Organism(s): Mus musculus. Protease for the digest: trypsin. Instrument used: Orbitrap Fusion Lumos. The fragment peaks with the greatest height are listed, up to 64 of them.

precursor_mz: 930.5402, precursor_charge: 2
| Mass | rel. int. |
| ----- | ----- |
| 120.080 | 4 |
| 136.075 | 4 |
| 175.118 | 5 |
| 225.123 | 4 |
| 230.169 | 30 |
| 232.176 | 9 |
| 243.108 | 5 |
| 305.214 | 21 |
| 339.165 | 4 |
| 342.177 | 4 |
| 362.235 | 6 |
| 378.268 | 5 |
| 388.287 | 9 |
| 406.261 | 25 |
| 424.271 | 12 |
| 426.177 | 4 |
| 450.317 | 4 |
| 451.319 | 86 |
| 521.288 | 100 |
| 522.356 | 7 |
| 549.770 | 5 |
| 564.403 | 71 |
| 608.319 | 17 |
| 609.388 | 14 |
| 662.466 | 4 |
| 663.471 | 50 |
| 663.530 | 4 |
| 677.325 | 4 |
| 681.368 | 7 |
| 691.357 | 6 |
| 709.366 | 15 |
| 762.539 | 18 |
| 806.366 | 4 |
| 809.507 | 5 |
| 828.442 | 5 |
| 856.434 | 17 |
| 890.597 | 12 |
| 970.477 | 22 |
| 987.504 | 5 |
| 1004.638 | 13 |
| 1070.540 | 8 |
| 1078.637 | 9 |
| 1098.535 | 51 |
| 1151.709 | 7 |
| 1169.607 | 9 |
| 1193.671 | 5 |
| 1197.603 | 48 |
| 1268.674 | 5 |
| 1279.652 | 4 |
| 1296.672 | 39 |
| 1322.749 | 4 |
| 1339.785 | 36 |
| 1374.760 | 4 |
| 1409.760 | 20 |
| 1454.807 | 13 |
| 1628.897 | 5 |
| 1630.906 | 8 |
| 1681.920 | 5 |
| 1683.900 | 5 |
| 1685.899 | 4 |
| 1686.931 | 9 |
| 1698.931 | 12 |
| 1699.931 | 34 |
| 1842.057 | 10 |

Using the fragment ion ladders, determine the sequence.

Precursor neutral mass is 1859.066 Da (m/z 930.5402, charge state 2+).

y series, C-terminal end first, starting from the mass of water plus a proton (19.018):
y1 451.319: +432.301 = K(+304.21)
y2 564.403: +113.084 = L/I
y3 663.471: +99.068 = V
y4 762.539: +99.068 = V
y5 890.597: +128.058 = Q
y6 1004.638: +114.041 = N
y7 1151.709: +147.071 = F
y9 1339.785: +188.076 = possibly G + M, or S + T (order not shown)
y10 1454.807: +115.022 = possibly D
Remainder from the last y ion to MH+: 405.27 = T with the terminal +304.21

b ladder (N-terminus first), start = proton (1.007):
b1 406.261: +405.254 = T with the terminal +304.21
b2 521.288: +115.027 = possibly D
b3 608.319: +87.031 = S
b4 709.366: +101.047 = T
b5 856.434: +147.068 = F
b6 970.477: +114.043 = N
b7 1098.535: +128.058 = Q
b8 1197.603: +99.068 = V
b9 1296.672: +99.069 = V
b10 1409.760: +113.088 = L/I
From the final b ion to the full peptide (MH+, water subtracted): 432.30 = K(+304.21)

From these steps alone: [TMTpro]-T<gap 115.027>STFNQVVLK[TMTpro]. Leu and Ile weigh the same, so both are written L.

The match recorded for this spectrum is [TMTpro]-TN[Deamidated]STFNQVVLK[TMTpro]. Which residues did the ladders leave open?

- N[Deamidated]: calculated 115.027, observed 115.027
Peptide mass: 1859.065 Da (calculated).

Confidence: 0.99
Interpreted peaks:
* 120.080 = immonium F
* 243.108 = internal-NQ
* 305.214 = tag ion
* 342.177 = internal-NQV
* 378.268 = a1+
* 406.261 = b1+
* 451.319 = y1+
* 521.288 = b2+
* 564.403 = y2+
* 608.319 = b3+
* 663.471 = y3+
* 681.368 = a4+
* 691.357 = b4-H2O+
* 709.366 = b4+
* 762.539 = y4+
* 828.442 = a5+
* 856.434 = b5+
* 890.597 = y5+
* 970.477 = b6+
* 1004.638 = y6+
* 1070.540 = a7+
* 1098.535 = b7+
* 1151.709 = y7+
* 1169.607 = a8+
* 1197.603 = b8+
* 1268.674 = a9+
* 1279.652 = b9-NH3+
* 1296.672 = b9+
* 1322.749 = y9-NH3+
* 1339.785 = y9+
* 1409.760 = b10+
* 1454.807 = y10+